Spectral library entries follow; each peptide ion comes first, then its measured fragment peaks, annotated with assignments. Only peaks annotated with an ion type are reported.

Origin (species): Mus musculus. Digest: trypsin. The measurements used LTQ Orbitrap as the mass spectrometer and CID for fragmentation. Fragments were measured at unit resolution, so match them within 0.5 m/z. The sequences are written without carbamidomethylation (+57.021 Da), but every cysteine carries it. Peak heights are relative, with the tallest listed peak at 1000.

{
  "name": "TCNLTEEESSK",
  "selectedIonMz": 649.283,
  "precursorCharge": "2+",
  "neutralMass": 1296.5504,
  "mz_values": [262.2, 376.3, 450.4, 461.4, 489.2, 490.3, 573.3, 579.4, 640.6, 708.4, 709.5, 719.4, 809.5, 810.5, 848.5, 922.6, 923.5, 960.5, 977.5, 1036.6, 1037.6],
  "intensity_values": [198, 75, 102, 77, 238, 92, 93, 152, 1000, 213, 77, 471, 695, 240, 70, 153, 101, 51, 54, 808, 319],
  "assignment": ["b2", "b3", "y4", "a4", "b4", "b4 iso1", "b5-NH3", "y5", "precursor-H2O++", "y6", "y6 iso1", "b6", "y7", "y7 iso1", "b7", "y8", "y8 iso1", "b8-NH3", "b8", "y9", "y9 iso1"]
}
Chance of being right: 0.99

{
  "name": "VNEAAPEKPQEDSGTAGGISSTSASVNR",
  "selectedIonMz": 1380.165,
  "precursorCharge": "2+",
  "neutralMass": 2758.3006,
  "mz_values": [546.5, 711.3, 734.6, 821.6, 908.6, 909.5, 1025.2, 1078.7, 1079.7, 1135.6, 1136.7, 1138.3, 1193.7, 1194.6, 1206.6, 1209.2, 1264.9, 1273.9, 1308.6, 1309.7, 1367.6, 1433.9, 1434.9, 1451.7, 1452.8, 1548.9, 1567.0, 1624.9, 1681.9, 1695.9, 1697.0, 1851.9, 1903.0, 1921.0, 1921.9, 1938.9],
  "intensity_values": [35, 68, 47, 86, 305, 60, 228, 83, 36, 222, 93, 962, 70, 36, 108, 97, 85, 96, 593, 417, 91, 116, 69, 939, 579, 84, 170, 101, 53, 67, 36, 56, 62, 1000, 873, 43],
  "assignment": ["y5", "b7", "y7", "y8 or b8-H2O", "y9", "y9 iso1", "y21++", "y11", "y11 iso1", "y12", "y12 iso1", "y23++", "b11", "b11 iso1", "y13", "y25++", "y26-H2O++", "y26++", "b12", "b12 iso1", "a13", "y16-H2O", "y16-H2O iso1", "y16", "y16 iso1", "y17-H2O", "y17", "b16", "b17", "y18", "y18 iso1", "b19", "y20-H2O", "y20", "y20 iso1", "b20"]
}
Chance of being right: 0.90